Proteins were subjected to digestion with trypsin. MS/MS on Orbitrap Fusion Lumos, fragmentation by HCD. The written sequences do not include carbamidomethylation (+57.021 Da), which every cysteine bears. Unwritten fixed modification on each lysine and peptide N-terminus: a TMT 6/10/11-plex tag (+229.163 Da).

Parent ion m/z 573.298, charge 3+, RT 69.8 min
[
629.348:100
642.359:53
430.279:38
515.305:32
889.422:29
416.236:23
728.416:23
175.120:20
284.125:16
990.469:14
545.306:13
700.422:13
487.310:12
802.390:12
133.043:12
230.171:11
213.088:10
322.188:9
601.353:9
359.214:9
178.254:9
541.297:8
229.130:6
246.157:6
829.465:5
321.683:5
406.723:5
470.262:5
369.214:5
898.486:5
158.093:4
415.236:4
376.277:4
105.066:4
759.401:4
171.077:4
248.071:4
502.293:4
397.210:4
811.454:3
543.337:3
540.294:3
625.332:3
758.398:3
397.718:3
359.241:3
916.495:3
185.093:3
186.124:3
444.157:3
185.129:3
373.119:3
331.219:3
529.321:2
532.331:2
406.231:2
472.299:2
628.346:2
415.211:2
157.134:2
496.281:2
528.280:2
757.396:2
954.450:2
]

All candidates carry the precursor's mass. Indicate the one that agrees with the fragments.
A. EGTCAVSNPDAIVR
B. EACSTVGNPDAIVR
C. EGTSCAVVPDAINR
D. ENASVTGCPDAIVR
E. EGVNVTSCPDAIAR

E (EGVNVTSCPDAIAR). b and y ions matched to peaks: 3 for A, 2 for B, 3 for C, 2 for D and 17 for E.

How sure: 99%
Interpreted peaks: 133.043 is Imm-C(cam), 157.134 is int(AI-CO), 158.093 is y1-NH3, 175.120 is y1, 185.093 is int(PD-CO), 185.129 is int(AI), 213.088 is int(PD), 229.130 is y2-NH3, 230.171 is cleaved tag, 246.157 is y2, 248.071 is int(SC), 284.125 is int(PDA), 321.683 is y6++, 331.219 is a1, 359.214 is b1, 359.241 is y3, 373.119 is int(CPD), 397.210 is int(PDAI), 416.236 is b2, 430.279 is y4, 444.157 is int(CPDA), 487.310 is a3, 515.305 is b3, 528.280 is y5-NH3, 545.306 is y5, 601.353 is a4, 625.332 is y6-NH3, 629.348 is b4, 642.359 is y6, 700.422 is a5, 728.416 is b5, 802.390 is y7, 811.454 is b6-H2O, 829.465 is b6, 889.422 is y8, 898.486 is b7-H2O, 916.495 is b7, 990.469 is y9